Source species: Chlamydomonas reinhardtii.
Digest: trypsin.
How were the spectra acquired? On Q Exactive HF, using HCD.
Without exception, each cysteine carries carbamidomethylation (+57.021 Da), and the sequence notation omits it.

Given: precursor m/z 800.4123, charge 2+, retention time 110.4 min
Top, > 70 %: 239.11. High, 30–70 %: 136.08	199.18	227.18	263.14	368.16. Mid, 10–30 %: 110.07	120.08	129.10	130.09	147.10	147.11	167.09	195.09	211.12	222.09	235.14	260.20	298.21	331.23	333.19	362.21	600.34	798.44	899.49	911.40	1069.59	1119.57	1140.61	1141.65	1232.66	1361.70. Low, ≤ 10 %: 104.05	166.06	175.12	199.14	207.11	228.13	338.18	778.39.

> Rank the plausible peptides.
THELDSDLMNLALK
Confidence: high, 90%

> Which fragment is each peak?
104.05 -> M immonium; 110.07 -> H immonium; 129.10 -> y1-H2O; 130.09 -> y1-NH3; 147.11 -> y1; 211.12 -> a2; 228.13 -> NL internal; 239.11 -> b2; 260.20 -> y2; 298.21 -> LAL internal; 331.23 -> y3; 368.16 -> b3; 911.40 -> b8; 1119.57 -> y10; 1232.66 -> y11; 1361.70 -> y12
Probably mixed in: YVVVAGITPTPLGEGK (2+, m/z 800.95): 263.14 -> b2; 362.21 -> b3; 600.34 -> y6; 899.49 -> y9; 1069.59 -> y11